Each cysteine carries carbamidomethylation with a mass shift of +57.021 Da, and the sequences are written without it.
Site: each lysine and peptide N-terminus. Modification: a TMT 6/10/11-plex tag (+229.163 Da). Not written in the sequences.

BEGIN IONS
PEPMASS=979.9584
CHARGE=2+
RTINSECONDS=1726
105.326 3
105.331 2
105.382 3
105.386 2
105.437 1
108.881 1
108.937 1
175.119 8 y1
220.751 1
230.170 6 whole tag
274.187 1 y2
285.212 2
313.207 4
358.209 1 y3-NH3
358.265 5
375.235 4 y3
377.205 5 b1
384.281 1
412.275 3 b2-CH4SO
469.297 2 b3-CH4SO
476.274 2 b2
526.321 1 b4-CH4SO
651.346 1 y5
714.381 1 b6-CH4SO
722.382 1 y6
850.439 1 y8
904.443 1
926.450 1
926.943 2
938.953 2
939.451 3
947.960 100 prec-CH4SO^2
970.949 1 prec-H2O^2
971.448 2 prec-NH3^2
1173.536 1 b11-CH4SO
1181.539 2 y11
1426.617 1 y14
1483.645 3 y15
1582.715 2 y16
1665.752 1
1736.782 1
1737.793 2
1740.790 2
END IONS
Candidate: M[+15.9949]VGGGMGNCGAAFETVR
Chance of being right: 99%
Mods: oxidation on M1; Formula: C77[13C]4H132N23[15N]O26S3; Monoisotopic mass: 1957.9011 Da; Error: +0.6 ppm; Intensity explained: 78%; Backbone bonds with an ion: 10 of 16; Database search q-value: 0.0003; From protein: Adenylyl-sulfate reductase subunit alpha (DQK91_00230, A0A6P1ZPA3); Protein positions: 29-45; Cleavage: one end was not made by the enzyme

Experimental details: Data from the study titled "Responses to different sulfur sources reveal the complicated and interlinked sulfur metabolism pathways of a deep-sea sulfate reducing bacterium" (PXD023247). Sample source (organism): Oceanidesulfovibrio marinus. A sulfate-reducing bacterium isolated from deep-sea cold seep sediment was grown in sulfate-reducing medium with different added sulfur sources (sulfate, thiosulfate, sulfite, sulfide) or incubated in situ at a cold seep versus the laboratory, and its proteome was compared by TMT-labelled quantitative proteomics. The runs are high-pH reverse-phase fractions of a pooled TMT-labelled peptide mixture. The sample: run type: fraction series; strain: CS1; material: cells. The enzyme used for digestion was trypsin. MS2 spectra: HCD, acquired on Q Exactive Plus.